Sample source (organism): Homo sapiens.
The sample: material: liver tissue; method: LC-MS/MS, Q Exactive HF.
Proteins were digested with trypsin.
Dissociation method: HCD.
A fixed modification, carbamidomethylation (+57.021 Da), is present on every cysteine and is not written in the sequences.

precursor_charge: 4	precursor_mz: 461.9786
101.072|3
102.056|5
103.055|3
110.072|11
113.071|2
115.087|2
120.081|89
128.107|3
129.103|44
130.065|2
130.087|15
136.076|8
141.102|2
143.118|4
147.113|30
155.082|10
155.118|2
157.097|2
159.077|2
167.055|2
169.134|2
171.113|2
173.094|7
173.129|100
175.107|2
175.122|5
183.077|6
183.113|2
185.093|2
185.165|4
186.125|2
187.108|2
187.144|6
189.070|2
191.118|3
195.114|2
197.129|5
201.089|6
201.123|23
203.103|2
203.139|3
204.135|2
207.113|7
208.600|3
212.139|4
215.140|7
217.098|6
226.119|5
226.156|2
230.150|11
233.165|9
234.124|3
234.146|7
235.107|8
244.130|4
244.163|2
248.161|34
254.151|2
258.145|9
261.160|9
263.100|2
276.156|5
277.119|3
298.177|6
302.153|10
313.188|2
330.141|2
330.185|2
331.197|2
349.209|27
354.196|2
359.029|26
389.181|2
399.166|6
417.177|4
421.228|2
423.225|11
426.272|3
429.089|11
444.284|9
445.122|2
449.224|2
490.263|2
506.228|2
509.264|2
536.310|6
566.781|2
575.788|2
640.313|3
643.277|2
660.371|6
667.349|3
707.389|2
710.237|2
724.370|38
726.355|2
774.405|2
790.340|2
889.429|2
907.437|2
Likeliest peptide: EAFSLFDKDGDGTITTK, probable, 90%
Formula: C81H125N19O30
Error: +0.7 ppm
Matched intensity: 39%
Order not shown by the fragments: E1-A2, F3-F6, D7-K8, D9-I14
Marked peaks: {"y1 +K": 147.113, "y2 +T": 248.161, "y3 +T": 349.209, "y3^2+": 175.107, "y9": 907.437, "y11^2+ +DK": 575.788, "b2 +EA": 201.089, "y1-H2O": 129.103, "y1-NH3": 130.087, "y2-H2O": 230.150, "y3-H2O": 331.197, "y4-H2O": 444.284, "y8-H2O": 774.405, "y9-H2O": 889.429, "y10-H2O^2+": 509.264, "y11-H2O^2+": 566.781, "y12-H2O^2+": 640.313, "b2-H2O": 183.077, "b4-H2O": 417.177, "a1": 102.056, "a2": 173.094, "int(FDKD)": 506.228, "immonium F": 120.081}